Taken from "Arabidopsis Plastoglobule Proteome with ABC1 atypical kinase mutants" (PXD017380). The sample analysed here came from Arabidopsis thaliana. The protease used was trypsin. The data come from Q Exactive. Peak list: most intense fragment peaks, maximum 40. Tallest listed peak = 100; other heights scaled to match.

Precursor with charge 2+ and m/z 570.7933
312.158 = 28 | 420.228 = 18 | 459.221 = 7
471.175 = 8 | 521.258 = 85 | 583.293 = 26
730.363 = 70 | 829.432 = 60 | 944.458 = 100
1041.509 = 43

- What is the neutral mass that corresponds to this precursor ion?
  That works out to 1139.572 Da: (m/z − 1.00728) × 2.

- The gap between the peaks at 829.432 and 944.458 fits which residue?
  Gap: 115.026 | Match: aspartate (D) | Residue mass: 115.027

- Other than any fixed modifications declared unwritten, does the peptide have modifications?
  Yes. To be listed: carbamidomethylation on C7.

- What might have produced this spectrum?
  {"VPDVFYC[Carbamidomethyl]LK": "high"}

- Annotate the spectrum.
  b3 312.158
y3 420.228
internal FYC[Carbamidomethyl] 471.175
y8²⁺ 521.258
y4 583.293
y5 730.363
y6 829.432
y7 944.458
y8 1041.509